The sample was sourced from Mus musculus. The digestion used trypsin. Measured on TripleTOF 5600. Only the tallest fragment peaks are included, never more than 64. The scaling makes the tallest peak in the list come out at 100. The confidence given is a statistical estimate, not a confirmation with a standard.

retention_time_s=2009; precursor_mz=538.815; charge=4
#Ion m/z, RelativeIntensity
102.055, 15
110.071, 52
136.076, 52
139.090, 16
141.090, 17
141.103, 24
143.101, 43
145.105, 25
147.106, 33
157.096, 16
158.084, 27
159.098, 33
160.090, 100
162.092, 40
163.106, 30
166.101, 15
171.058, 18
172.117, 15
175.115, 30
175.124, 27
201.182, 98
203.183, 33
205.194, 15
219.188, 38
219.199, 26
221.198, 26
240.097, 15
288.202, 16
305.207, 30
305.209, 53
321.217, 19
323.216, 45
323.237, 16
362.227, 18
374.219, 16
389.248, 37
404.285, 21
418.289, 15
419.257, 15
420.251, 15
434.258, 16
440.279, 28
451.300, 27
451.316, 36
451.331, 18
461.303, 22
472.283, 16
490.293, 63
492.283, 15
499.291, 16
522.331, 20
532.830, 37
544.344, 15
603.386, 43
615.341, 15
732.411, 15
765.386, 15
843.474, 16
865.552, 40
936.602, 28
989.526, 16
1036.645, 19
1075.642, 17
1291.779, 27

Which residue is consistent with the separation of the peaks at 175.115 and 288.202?
The gap comes to 113.087. The residue that fits is leucine or isoleucine (L/I), residue mass 113.084.

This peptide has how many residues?
It has 13 residues.

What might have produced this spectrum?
{"[+304.2054]-QK[+304.2054]AQVEQELTTLR": "very high"}

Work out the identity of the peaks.
ion	m/z
imm. E	102.055
y1	175.115
y2	288.202
whole tag	305.209
y3	389.248
y4-H2O	472.283
y4	490.293
b4(2+)	532.830
y5	603.386
y6	732.411
y7-NH3	843.474
b2	865.552
b3	936.602
y8	989.526

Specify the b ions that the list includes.
b2, b3 and b4.

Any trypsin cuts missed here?
Cleavage was missed after K2, for a total of 1.

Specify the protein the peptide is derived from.
Plectin (Plec, Q9QXS1), residues 2325 to 2337.

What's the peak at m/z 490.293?
The annotation at m/z 490.293 is y4, which stands for the last 4 residues (TTLR), charge 1+.